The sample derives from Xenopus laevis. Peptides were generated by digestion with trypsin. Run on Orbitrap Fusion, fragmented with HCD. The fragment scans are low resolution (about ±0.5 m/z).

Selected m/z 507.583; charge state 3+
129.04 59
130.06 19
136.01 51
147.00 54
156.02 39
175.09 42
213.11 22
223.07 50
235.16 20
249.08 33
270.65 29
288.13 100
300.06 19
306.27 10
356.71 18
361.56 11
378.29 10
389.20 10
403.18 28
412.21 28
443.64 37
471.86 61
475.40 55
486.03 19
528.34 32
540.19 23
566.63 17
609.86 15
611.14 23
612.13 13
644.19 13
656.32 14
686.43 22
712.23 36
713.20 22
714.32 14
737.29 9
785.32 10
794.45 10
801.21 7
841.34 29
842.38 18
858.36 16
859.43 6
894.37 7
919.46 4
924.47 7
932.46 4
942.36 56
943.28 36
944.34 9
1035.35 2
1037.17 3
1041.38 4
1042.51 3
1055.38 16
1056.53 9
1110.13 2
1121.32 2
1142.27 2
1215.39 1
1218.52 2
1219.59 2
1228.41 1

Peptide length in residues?
13 residues in total.

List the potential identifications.
SSQYLTETAHDLR (high, 99%)

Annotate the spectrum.
- imm Y, 136.01
- a2+, 147.00
- y1+, 175.09
- y4++, 270.65
- y2+, 288.13
- y5++, 306.27
- y6++, 356.71
- y3+, 403.18
- y7-H2O++, 412.21
- y8++, 471.86
- y9++, 528.34
- y4+, 540.19
- y10++, 609.86
- y5+, 611.14
- y6+, 712.23
- y7+, 841.34
- y7+ iso1, 842.38
- y8-H2O+, 924.47
- y8+, 942.36
- y8+ iso1, 943.28
- y9+, 1055.38
- y9+ iso1, 1056.53
- y10+, 1218.52
- y10+ iso1, 1219.59

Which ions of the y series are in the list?
y1, y2, y3, y4, y5, y6, y7, y8, y9 and y10.

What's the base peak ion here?
The peak at m/z 288.13 is y2+: the last 2 residues (LR), charge 1+.

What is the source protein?
Leucine--tRNA ligase, cytoplasmic (lars1.L, Q6AX83), residues 900 to 912.